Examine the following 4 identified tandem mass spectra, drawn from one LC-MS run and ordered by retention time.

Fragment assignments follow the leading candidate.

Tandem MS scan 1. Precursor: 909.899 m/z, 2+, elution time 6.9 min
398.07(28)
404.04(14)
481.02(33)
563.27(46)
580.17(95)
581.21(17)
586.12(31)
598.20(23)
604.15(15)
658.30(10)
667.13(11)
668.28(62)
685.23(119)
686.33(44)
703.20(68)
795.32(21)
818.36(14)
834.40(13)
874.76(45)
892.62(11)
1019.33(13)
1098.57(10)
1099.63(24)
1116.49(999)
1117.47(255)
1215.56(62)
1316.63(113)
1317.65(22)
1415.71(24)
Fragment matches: 818.36 -> y7, 1116.49 -> y10, 1215.56 -> y11, 1316.63 -> y12, 1415.71 -> y13, 795.32 -> y14(2+), 703.20 -> b6, 1098.57 -> y10-H2O, 586.12 -> b5-H2O, 685.23 -> b6-H2O, 1117.47 -> y10 13C, 1317.65 -> y12 13C
Peptide: DNC[Propionamide]VTVPNSGQEDVDR (fairly confident)
Molecular formula: C71H115N23O31S; Backbone bonds with an ion: 6 of 15; Source protein: Cartilage oligomeric matrix protein (COMP, P49747); Residues: 290-305; Residues the ladder does not order: D1-N2, P7-S9, G10-R16

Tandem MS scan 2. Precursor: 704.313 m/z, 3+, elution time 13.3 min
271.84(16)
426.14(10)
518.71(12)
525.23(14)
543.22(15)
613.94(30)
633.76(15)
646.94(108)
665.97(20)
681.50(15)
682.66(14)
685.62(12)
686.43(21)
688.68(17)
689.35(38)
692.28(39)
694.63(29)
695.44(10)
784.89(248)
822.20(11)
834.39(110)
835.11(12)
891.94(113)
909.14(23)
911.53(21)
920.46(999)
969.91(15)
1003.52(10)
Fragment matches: 784.89 -> y13(2+), 834.39 -> y14(2+), 891.94 -> y15(2+), 920.46 -> y16(2+), 613.94 -> y16(3+), 646.94 -> y17(3+), 665.97 -> y18(3+), 686.43 -> y6-NH3, 911.53 -> y16-H2O(2+)
Peptide: DGVGDVC[Propionamide]QDDFDADKVVDK (fairly confident)
Molecular formula: C87H135N23O36S; Backbone bonds with an ion: 6 of 18; Source protein: Cartilage oligomeric matrix protein (COMP, P49747); Residues: 498-516; Residues the ladder does not order: C7-K19

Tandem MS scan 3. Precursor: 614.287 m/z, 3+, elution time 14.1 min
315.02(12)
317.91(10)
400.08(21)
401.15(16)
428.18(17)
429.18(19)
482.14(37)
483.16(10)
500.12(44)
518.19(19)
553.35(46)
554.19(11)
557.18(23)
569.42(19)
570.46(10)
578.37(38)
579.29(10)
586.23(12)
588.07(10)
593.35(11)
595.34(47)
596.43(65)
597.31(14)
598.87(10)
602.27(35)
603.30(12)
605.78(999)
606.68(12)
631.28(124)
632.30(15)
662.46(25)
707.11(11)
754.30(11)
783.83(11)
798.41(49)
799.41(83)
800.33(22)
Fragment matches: 557.18 -> y8(2+), 605.78 -> y9(2+), 662.46 -> y10(2+), 631.28 -> b6, 632.30 -> b6 13C
Peptide: ISETSLPPDM[Oxidation]YEC[Propionamide]LR (fairly confident)
Molecular formula: C78H125N19O28S2; Backbone bonds with an ion: 3 of 14; Source protein: Lumican (LUM, P51884); Residues: 316-330; Residues the ladder does not order: I1-S5, P8-R15

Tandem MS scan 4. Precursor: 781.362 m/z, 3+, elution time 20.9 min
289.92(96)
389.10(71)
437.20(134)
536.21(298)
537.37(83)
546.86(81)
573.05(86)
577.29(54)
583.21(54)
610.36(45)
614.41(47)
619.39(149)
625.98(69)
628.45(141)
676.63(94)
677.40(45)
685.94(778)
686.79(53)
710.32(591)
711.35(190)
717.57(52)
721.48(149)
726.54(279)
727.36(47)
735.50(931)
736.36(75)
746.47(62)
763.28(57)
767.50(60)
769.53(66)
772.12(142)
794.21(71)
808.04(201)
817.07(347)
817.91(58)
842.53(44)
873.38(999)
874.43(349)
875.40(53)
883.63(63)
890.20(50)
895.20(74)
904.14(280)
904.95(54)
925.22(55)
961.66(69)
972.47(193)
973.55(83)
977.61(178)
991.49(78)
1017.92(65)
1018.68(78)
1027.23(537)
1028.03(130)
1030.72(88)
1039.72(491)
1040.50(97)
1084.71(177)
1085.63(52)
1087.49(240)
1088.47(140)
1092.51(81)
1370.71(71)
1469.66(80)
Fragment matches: 389.10 -> y3, 536.21 -> y4, 710.32 -> y5, 873.38 -> y6, 437.20 -> y6(2+), 972.47 -> y7, 1087.49 -> y8, 625.98 -> y9(2+), 883.63 -> y14(2+), 961.66 -> y15(2+), 1039.72 -> y17(2+), 577.29 -> b5, 991.49 -> b9, 1092.51 -> b10, 546.86 -> b10(2+), 628.45 -> b11(2+), 1370.71 -> b12, 685.94 -> b12(2+), 1469.66 -> b13, 735.50 -> b13(2+), 817.07 -> b14(2+), 904.14 -> b15(2+), 977.61 -> b16(2+), 1027.23 -> b17(2+), 1084.71 -> b18(2+), 1030.72 -> y17-H2O(2+), 619.39 -> b11-H2O(2+), 726.54 -> b13-H2O(2+), 808.04 -> b14-H2O(2+), 1017.92 -> b17-H2O(2+), 537.37 -> y4 13C, 711.35 -> y5 13C, 874.43 -> y6 13C, 973.55 -> y7 13C, 1088.47 -> y8 13C
Peptide: TYGVRPSTETYDVYC[Propionamide]FVDR (confident)
Molecular formula: C104H152N26O34S; Backbone bonds with an ion: 13 of 18; Source protein: Aggrecan core protein (ACAN, P16112); Residues: 557-575; Residues the ladder does not order: T1-Y2, G3-V4, P6-E9

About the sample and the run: Derived from Homo sapiens. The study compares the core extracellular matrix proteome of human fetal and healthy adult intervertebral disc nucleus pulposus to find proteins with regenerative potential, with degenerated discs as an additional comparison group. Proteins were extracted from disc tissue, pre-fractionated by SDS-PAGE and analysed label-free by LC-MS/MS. About 200 mg nucleus pulposus tissue extracted with RIPA and 2% SDS buffers, organic-solvent cleanup, 10% SDS-PAGE pre-fractionation, in-gel tryptic digestion, label-free ESI-LC-MS/MS on an LTQ Orbitrap Velos. The sample: material: nucleus pulposus tissue; extract: total protein (RIPA and 2% SDS), SDS-PAGE pre-fractionated. The proteins were cleaved with trypsin. These are CID spectra acquired on LTQ Orbitrap Velos. Fragments were measured at unit resolution, so match them within 0.5 m/z.